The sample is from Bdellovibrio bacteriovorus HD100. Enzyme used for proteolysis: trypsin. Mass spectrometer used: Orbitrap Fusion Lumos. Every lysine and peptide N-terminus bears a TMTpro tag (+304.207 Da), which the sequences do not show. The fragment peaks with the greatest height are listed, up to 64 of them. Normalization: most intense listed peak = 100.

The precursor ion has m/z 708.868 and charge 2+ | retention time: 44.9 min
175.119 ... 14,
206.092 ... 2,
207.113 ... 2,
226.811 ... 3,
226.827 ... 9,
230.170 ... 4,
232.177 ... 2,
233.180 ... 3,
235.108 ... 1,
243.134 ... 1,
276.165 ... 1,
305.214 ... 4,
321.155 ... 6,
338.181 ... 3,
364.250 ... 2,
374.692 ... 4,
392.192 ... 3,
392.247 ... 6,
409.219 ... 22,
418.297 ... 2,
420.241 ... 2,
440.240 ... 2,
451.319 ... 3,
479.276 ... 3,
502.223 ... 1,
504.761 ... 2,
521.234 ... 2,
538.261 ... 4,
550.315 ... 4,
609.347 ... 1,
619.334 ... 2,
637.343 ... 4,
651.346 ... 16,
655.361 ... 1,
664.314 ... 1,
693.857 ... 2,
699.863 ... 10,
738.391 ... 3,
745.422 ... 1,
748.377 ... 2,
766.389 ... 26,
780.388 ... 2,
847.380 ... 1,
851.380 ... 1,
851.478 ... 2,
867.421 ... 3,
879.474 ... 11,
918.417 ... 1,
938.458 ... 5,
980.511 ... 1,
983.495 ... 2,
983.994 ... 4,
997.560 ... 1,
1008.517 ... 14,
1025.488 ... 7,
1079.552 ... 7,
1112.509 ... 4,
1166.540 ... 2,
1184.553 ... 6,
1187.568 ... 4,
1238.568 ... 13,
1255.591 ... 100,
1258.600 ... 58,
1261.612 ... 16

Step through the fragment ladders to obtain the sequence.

The precursor sits at m/z 708.868 with charge 2+, so the neutral mass is 1415.721 Da.

For the y series, read from the C-terminus and start from water plus a proton (19.018):
y1 175.119: +156.101 = R
y2 338.181: +163.062 = Y
y3 409.219: +71.038 = A
y4 538.261: +129.042 = E
y5 651.346: +113.085 = L/I
y6 780.388: +129.042 = E
y7 867.421: +87.033 = S
y8 938.458: +71.037 = A
y9 1025.488: +87.030 = S
From the last y ion to the intact peptide (MH+): 391.24 = S with the terminal +304.21

b-ion ladder, read starting at the N-terminus, from a single proton (1.007):
b1 392.247: +391.240 = S with the terminal +304.21
b2 479.276: +87.029 = S
b3 550.315: +71.039 = A
b4 637.343: +87.028 = S
b5 766.389: +129.046 = E
b6 879.474: +113.085 = L/I
b7 1008.517: +129.043 = E
b8 1079.552: +71.035 = A
Step from the last b ion to MH+ less water: 319.17 = tentatively R + Y, order unknown

Peptide match SSASEIEAYR; calc. mass 1415.722 Da. Caveat: nothing in these steps tells L from I.

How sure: 99%
Fragment matches:
mz,ion
175.119,y1
305.214,cleaved tag
321.155,y2-17
338.181,y2
364.250,a1
392.192,y3-17
392.247,b1
409.219,y3
479.276,b2
521.234,y4-17
538.261,y4
550.315,b3
619.334,b4-18
637.343,b4
651.346,y5
699.863,p-18^2
738.391,a5
748.377,b5-18
766.389,b5
780.388,y6
851.478,a6
867.421,y7
879.474,b6
938.458,y8
1008.517,b7
1025.488,y9
1079.552,b8